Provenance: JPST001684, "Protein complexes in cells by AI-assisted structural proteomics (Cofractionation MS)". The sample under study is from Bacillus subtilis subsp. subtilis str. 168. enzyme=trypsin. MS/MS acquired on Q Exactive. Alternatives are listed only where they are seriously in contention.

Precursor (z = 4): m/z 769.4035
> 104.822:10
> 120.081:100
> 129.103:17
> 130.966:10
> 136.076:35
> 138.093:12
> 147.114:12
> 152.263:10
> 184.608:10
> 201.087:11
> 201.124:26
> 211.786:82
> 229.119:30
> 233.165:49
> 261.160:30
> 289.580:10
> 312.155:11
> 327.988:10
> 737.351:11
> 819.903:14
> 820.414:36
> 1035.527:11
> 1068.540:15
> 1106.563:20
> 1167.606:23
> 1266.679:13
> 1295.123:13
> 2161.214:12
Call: LFSVLANHDAVVVAGFQGATEKGDTTTIGR
Match confidence: 60%
Neutral mass: 3073.585 Da
Peak identities: imm. F at 120.081; a2 at 233.165; b2 at 261.160; y16++ at 819.903; y8 at 820.414; b10 at 1068.540; b11 at 1167.606; b12 at 1266.679